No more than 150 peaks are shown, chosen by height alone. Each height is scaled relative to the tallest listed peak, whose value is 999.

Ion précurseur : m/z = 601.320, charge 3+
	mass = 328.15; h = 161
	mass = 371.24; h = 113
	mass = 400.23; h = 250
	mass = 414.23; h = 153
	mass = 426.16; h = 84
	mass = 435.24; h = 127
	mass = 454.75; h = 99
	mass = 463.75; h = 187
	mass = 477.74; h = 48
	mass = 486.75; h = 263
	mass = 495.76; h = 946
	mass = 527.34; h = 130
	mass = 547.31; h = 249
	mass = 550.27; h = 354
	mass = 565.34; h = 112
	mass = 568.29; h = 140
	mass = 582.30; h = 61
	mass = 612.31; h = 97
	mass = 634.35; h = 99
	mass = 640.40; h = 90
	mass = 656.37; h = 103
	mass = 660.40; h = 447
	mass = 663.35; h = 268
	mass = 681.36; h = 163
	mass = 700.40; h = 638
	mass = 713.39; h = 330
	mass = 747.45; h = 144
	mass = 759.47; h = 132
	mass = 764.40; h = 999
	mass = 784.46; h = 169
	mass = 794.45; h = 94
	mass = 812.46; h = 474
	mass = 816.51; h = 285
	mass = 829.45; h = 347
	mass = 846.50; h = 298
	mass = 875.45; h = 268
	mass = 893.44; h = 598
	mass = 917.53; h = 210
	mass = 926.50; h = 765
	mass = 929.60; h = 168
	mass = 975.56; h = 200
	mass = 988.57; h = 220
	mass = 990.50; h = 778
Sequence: GDKLIEGVPETLDM[Oxidation]LR
Match probability: 0.99
Next best: none
Mods: oxidation on M14 | Elemental formula: C77H132N20O27S | Theoretical neutral mass: 1800.9292 Da | Cleavages seen: 8 of 15 | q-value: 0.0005 | Precursor neutral mass: 1800.938 Da | Stretches of unproven order: G1-E6, M14-R16
Fragment ions:
* 371.24 = y3-CH4SO
* 435.24 = y3
* 463.75 = y8-CH4SO^2+
* 486.75 = y8-H2O^2+
* 495.76 = y8^2+
* 550.27 = y4
* 656.37 = b6
* 663.35 = y5
* 700.40 = y6-CH4SO
* 713.39 = b7
* 764.40 = y6
* 784.46 = a8
* 794.45 = b8-H2O
* 812.46 = b8
* 829.45 = y7-CH4SO
* 893.44 = y7
* 926.50 = y8-CH4SO
* 990.50 = y8

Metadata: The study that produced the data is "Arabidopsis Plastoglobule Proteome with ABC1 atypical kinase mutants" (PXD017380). The sample was taken from Arabidopsis thaliana. The proteins had been digested by trypsin. Spectrometer: Q Exactive.